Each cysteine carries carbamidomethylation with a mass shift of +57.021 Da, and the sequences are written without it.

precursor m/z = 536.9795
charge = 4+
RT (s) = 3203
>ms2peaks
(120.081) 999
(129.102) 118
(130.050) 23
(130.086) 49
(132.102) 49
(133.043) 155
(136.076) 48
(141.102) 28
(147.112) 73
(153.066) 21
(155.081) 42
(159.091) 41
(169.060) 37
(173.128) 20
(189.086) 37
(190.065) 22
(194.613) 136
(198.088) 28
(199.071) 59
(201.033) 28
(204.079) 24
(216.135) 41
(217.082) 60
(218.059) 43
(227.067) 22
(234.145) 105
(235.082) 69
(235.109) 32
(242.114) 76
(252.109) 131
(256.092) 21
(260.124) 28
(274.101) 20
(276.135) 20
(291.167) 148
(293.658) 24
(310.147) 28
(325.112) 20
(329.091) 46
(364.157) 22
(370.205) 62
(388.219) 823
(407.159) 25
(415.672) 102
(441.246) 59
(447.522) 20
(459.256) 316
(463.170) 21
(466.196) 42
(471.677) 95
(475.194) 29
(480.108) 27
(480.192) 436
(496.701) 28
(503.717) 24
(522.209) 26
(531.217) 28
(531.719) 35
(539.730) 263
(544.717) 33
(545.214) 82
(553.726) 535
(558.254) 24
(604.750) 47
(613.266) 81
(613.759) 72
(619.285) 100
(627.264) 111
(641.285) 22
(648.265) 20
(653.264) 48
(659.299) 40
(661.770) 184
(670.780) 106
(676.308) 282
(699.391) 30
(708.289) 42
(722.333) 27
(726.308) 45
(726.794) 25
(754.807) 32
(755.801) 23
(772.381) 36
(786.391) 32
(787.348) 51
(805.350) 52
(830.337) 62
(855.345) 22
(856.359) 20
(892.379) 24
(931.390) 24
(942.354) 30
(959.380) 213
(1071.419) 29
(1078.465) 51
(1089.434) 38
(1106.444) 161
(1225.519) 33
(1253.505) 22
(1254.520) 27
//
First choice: NHCRFDEFFSEGCAPGSK
Match probability: 99%
Mods: only the fixed ones; Formula: C91H129N27O30S2; Share of listed intensity explained: 79%; Bonds covered: 13 of 17; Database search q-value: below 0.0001; Species: Homo sapiens; Observed mass: 2143.889 Da; Residues the ladder does not order: N1-H2, C3-D6
Peak identities:
147.112  y1
234.145  y2
291.167  y3
388.219  y4
194.613  y4^2
459.256  y5
619.285  y6
310.147  y6^2
676.308  y7
805.350  y8
892.379  y9
252.109  b2
830.337  b6
415.672  b6^2
959.380  b7
480.192  b7^2
1106.444  b8
553.726  b8^2
1253.505  b9
627.264  b9^2
670.780  b10^2
447.522  b10^3
129.102  y1-H2O
130.086  y1-NH3
216.135  y2-H2O
370.205  y4-H2O
441.246  y5-H2O
787.348  y8-H2O
235.082  b2-NH3
407.159  b6-NH3^2
942.354  b7-NH3
471.677  b7-NH3^2
1089.434  b8-NH3
544.717  b8-H2O^2
545.214  b8-NH3^2
661.770  b10-H2O^2
726.794  b11-NH3^2
754.807  b12-H2O^2
931.390  a7
1225.519  a9
155.081  int PG
189.086  int SE-CO
190.065  int GC-CO
199.071  int SE-H2O
217.082  int SE
218.059  int GC
235.109  int FS
242.114  int PGS
256.092  int SEG-H2O
274.101  int SEG
120.081  F immonium
133.043  C(cam) immonium

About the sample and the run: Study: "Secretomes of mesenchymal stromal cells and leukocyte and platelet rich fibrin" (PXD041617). Organism: Homo sapiens. Sample details: material: L-PRF conditioned medium; extract: conditioned medium, 3 kDa ultrafiltration. Proteolysis was carried out with trypsin. Precursors were fragmented using HCD; instrument: LTQ Orbitrap Elite.